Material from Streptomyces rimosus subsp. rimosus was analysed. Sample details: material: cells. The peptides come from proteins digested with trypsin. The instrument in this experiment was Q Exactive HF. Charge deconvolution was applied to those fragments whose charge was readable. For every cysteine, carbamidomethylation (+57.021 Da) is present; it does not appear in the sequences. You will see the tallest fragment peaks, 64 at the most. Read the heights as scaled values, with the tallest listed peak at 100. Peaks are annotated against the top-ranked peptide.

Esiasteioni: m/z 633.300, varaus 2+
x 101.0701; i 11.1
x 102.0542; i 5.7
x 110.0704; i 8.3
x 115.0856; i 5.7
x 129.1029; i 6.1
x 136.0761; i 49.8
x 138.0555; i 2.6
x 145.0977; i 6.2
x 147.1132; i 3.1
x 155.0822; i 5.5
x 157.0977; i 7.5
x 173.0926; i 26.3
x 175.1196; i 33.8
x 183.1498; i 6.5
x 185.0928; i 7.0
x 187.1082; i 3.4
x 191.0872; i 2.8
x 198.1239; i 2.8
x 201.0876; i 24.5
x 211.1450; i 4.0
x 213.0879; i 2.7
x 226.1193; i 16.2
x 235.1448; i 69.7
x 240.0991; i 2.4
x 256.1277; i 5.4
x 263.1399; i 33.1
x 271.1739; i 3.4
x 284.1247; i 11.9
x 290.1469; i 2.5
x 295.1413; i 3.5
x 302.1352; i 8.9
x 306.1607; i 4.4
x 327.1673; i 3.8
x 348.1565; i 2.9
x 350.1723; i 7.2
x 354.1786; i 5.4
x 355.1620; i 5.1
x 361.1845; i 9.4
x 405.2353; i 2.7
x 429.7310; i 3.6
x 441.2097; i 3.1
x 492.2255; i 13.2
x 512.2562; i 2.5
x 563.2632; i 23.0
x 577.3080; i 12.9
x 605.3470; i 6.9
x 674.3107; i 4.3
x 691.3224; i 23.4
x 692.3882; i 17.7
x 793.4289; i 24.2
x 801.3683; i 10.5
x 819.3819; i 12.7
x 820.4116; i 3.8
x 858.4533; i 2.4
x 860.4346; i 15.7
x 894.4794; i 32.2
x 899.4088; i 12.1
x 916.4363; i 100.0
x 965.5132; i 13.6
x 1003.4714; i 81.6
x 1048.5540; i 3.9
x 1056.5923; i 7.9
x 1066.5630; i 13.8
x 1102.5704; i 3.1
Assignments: 175.1196 (y1 +R); 290.1469 (y2 +D); 361.1845 (y3 +A); 492.2255 (y4 +M); 563.2632 (y5 +A); 691.3224 (y6 +Q); 819.3819 (y7 +Q); 916.4363 (y8 +P); 1003.4714 (y9 +S); 263.1399 (b2 +YV); 350.1723 (b3 +S); 801.3683 (y7-H2O); 899.4088 (y8-NH3); 235.1448 (a2); 157.0977 (internal SP-CO); 185.0928 (internal SP); 187.1082 (internal VS); 198.1239 (internal PQ-CO); 226.1193 (internal PQ); 354.1786 (internal PQQ); 441.2097 (internal SPQQ); 101.0701 (imm. Q); 136.0761 (imm. Y)
Candidate sequences:
1. YVSPQQAMADR [99%]
Mods: none
Formula: C53H84N16O18S
Bonds covered: 9 of 10
From protein: Proteasome subunit alpha (prcA, A0ABY3ZA89)
Measured neutral mass: 1264.585 Da
Residues the ladder does not order: Y1-V2